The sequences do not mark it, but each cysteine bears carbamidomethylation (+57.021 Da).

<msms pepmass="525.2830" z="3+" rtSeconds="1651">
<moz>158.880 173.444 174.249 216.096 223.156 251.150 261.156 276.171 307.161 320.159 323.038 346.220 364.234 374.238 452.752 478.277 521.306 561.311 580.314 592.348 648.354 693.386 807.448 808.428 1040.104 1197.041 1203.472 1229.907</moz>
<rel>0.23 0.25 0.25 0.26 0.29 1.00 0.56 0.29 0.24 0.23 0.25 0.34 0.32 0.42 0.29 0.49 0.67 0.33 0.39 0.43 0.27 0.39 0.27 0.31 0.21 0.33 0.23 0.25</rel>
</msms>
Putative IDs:
  HLLNTSTNTAFLNK [99%]
Modifications: none
Formula: C69H112N20O22
Calculated monoisotopic mass: 1572.8260 Da
Matched intensity: 64%
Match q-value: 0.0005
Measured neutral mass: 1572.827 Da
Peaks accounted for: {"251.150": "b2", "521.306": "y4", "261.156": "y2", "478.277": "b4", "592.348": "y5", "374.238": "y3", "693.386": "y6", "346.220": "b3-H2O", "561.311": "b5-H2O", "364.234": "b3", "223.156": "a2", "648.354": "b6-H2O", "807.448": "y7", "216.096": "int. NT", "320.159": "int. TAF"}

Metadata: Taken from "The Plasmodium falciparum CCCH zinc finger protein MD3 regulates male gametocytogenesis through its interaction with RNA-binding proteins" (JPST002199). Recorded for this sample: organism: Plasmodium falciparum. Digestion was done with trypsin. MS/MS fragmentation: HCD.